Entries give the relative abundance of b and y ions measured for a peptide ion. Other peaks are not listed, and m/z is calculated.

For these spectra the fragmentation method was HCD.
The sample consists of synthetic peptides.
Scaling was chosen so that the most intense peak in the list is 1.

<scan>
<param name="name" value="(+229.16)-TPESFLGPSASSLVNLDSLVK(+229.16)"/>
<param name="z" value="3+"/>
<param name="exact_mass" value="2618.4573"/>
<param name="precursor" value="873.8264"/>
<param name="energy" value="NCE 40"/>
<m_z>1503.789 1390.705 1303.673 1216.641 1116.683 1017.614 961.519 904.498 903.571 858.491 791.414 790.487 675.460 644.345 588.428 557.313 475.344 376.276 331.218</m_z>
<ab>0.03 0.05 0.06 0.06 0.12 0.26 0.72 0.89 0.10 0.04 0.62 0.39 0.40 0.23 0.15 0.11 0.62 1.00 0.25</ab>
<assignment>"b13" "b12" "b11" "b10" "y8" "y7" "b7" "b6" "y6" "y15^2" "b5" "y5" "y4" "b4" "y3" "b3" "y2" "y1" "b1"</assignment>
</scan>

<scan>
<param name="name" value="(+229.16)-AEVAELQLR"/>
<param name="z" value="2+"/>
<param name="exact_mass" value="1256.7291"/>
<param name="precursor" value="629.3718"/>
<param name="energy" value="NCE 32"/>
<m_z>1083.625 970.541 957.536 842.482 828.494 729.398 658.388 600.355 529.346 430.250 416.262 301.207 288.203 175.119</m_z>
<ab>0.17 0.40 0.28 0.36 0.28 1.00 0.06 0.25 0.47 0.33 0.03 0.19 0.06 0.47</ab>
<assignment>"b8" "b7" "y8" "b6" "y7" "b5" "y5" "b4" "y4" "b2" "y3" "b1" "y2" "y1"</assignment>
</scan>

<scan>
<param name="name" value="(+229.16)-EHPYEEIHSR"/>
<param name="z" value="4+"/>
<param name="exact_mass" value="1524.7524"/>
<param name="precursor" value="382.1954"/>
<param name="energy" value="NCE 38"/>
<m_z>933.442 770.379 641.337 593.324 512.294 507.740 496.272 467.225 443.219 399.210 385.693 378.698 359.213 344.170 321.172 297.166 262.151 256.651 248.639 200.109 175.119</m_z>
<ab>0.10 0.21 0.23 0.01 0.17 0.03 0.58 0.03 0.12 0.44 0.02 0.05 1.00 0.03 0.03 0.04 0.49 0.05 0.07 0.30 0.23</ab>
<assignment>"y7" "y6" "y5" "b3" "y4" "b6^2" "b2" "y7^2" "b5^2" "y3" "y6^2" "b4^2" "b1" "y8^3" "y5^2" "b3^2" "y2" "y4^2" "b2^2" "y3^2" "y1"</assignment>
</scan>

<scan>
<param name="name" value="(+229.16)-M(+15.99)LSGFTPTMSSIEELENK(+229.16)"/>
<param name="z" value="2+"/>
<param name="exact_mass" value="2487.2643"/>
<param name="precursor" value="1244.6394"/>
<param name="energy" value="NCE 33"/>
<m_z>1911.957 1707.867 1606.820 1408.719 1277.679 1211.600 1190.647 1103.615 990.531 882.459 861.488 854.437 803.913 781.412 732.445 634.343 619.361 577.322 490.319 377.206 376.276</m_z>
<ab>0.08 0.19 0.78 0.10 0.42 0.12 0.64 0.15 0.53 0.95 0.58 0.15 0.08 0.49 0.53 0.29 0.66 0.34 0.97 0.53 1.00</ab>
<assignment>"y15" "y13" "y12" "y10" "y9" "b9" "y8" "y7" "y6" "b6" "y5" "y13^2" "y12^2" "b5" "y4" "b4" "y3" "b3" "y2" "b1" "y1"</assignment>
</scan>

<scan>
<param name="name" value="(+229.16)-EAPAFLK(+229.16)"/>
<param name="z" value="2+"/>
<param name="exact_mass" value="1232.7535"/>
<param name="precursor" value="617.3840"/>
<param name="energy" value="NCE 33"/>
<m_z>875.555 858.492 804.518 745.408 707.465 636.428 598.340 527.303 489.360 438.281 430.250 402.763 376.276 359.213</m_z>
<ab>0.36 0.14 0.88 0.21 0.08 0.19 0.15 0.06 0.23 0.03 1.00 0.05 0.45 0.86</ab>
<assignment>"y6" "b6" "y5" "b5" "y4" "y3" "b4" "b3" "y2" "y6^2" "b2" "y5^2" "y1" "b1"</assignment>
</scan>

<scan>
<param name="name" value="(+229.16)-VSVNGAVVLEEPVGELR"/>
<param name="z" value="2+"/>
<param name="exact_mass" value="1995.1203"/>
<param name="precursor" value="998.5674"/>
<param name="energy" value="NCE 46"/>
<m_z>1667.896 1481.796 1239.694 1197.704 1140.626 1068.661 1041.557 955.577 928.473 856.509 799.431 757.441 741.402 686.403 670.388 629.382 573.336 515.339 474.267 416.271 329.239 288.203 175.119</m_z>
<ab>0.01 0.02 0.03 0.02 0.04 0.02 0.04 0.13 0.04 0.37 0.12 0.77 0.01 0.55 0.63 0.28 0.04 0.24 0.11 1.00 0.96 0.68 0.86</ab>
<assignment>"y16" "y14" "y11" "b10" "y10" "b9" "y9" "b8" "y8" "b7" "y7" "b6" "y14^2" "b5" "y6" "b4" "y5" "b3" "y4" "b2" "b1" "y2" "y1"</assignment>
</scan>